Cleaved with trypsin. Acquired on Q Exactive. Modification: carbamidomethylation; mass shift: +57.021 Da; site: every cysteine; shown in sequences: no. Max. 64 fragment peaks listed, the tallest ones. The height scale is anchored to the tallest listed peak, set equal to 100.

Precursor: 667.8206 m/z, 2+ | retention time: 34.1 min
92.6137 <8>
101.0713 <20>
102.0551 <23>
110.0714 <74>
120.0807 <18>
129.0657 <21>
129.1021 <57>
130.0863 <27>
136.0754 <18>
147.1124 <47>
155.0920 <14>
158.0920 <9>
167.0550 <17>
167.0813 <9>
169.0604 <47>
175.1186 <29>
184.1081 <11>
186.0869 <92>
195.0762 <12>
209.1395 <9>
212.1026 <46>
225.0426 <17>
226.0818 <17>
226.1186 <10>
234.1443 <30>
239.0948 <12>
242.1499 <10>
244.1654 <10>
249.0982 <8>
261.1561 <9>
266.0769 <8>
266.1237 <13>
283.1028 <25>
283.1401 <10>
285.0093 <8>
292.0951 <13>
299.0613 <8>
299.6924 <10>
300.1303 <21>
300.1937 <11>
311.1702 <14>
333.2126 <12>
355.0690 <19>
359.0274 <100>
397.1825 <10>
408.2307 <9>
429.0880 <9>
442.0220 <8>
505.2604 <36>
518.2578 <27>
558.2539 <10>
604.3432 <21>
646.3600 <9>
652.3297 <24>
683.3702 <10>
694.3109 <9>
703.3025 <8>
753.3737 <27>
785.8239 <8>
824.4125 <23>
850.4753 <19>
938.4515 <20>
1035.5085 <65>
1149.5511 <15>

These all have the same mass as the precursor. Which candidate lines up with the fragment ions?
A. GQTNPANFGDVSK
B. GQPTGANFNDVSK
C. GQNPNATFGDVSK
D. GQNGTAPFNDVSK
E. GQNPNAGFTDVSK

Candidate C.

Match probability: 99%
Peak assignments:
101.07,immonium Q
120.08,immonium F
129.10,y1-H2O
130.09,y1-NH3
147.11,y1
158.09,a2
169.06,b2-NH3
184.11,internal NP-CO
186.09,b2
212.10,internal NP
234.14,y2
283.10,b3-NH3
283.14,internal PNA
300.13,b3
333.21,y3
397.18,b4
505.26,y5
518.26,y10++
652.33,y6
753.37,y7
824.41,y8
938.45,y9
1035.51,y10
1149.55,y11